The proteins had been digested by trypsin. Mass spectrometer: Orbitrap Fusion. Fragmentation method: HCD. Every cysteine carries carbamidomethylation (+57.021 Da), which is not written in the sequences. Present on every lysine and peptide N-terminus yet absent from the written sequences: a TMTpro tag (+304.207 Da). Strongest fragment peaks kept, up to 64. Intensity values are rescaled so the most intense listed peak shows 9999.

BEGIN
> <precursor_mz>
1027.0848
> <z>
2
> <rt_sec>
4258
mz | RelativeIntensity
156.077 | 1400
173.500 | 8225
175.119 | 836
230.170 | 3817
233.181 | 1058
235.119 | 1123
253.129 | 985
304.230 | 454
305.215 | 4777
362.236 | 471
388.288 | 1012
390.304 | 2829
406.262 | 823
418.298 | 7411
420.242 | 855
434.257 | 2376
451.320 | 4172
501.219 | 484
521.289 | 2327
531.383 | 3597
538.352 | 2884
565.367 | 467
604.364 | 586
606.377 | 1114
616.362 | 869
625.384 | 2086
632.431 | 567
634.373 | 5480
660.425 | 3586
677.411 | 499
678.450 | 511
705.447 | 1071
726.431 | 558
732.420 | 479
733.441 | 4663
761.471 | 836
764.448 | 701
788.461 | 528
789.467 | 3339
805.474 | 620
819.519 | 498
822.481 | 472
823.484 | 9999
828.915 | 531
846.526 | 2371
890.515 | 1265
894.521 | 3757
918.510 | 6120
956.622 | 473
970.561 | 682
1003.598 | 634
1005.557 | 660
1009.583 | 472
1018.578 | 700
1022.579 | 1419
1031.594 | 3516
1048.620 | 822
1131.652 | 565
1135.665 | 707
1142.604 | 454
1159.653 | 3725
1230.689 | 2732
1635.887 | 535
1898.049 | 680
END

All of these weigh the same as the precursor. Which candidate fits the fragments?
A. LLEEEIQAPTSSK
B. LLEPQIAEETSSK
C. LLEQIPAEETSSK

A fits best.

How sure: very strong, 99%
Fragment ions:
  451.320 y1
  538.352 y2
  625.384 y3
  726.431 y4
  823.484 y5
  894.521 y6
  1022.579 y7
  1135.665 y8
  1635.887 y12
  418.298 b1
  531.383 b2
  660.425 b3
  789.467 b4
  918.510 b5
  1031.594 b6
  1159.653 b7
  1230.689 b8
  805.474 y5-H2O
  1005.557 y7-NH3
  390.304 a1
  632.431 a3
  761.471 a4
  890.515 a5
  1003.598 a6
  1131.652 a7
  1018.578 prec-NH3++
  501.219 LEEE internal
  305.215 cleaved tag